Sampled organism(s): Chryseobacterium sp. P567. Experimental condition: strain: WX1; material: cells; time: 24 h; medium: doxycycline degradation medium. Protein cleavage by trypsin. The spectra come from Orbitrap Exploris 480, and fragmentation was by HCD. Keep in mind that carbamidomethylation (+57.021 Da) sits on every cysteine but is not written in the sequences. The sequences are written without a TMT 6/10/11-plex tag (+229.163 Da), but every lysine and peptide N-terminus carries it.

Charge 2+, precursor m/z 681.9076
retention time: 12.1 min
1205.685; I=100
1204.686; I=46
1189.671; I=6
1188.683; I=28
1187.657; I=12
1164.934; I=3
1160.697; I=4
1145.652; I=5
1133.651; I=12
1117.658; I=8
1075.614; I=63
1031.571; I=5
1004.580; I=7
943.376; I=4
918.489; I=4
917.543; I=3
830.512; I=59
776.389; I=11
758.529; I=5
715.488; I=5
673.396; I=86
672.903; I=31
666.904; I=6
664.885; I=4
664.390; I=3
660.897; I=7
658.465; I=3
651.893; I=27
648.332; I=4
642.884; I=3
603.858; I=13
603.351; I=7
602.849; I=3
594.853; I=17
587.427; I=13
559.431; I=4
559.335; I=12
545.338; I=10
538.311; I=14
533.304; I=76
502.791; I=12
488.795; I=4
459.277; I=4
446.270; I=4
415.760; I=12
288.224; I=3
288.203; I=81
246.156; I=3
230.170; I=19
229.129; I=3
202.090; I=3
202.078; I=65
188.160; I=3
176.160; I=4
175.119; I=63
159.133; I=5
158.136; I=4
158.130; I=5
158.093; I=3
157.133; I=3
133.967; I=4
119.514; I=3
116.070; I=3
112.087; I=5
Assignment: KQDSSIAR
Est. probability: 99%
Modifications: only the fixed ones; Elemental formula: C52[13C]8H105N15[15N]2O18; Calculated mass: 1361.8033 Da; Precursor mass error: -1.9 ppm; Bonds covered: 7 of 7; Measured neutral mass: 1361.801 Da
Fragment ions:
  112.087 imm(R-17)
  158.093 y1-17
  175.119 y1
  229.129 y2-17
  230.170 tag ion
  246.156 y2
  446.270 y4
  459.277 b4^2
  502.791 b5^2
  533.304 y5
  559.335 b6^2
  559.431 a1
  587.427 b1
  594.853 b7^2
  648.332 y6
  672.903 p-18^2
  673.396 p-17^2
  715.488 b2
  776.389 y7
  830.512 b3
  917.543 b4
  1004.580 b5
  1117.658 b6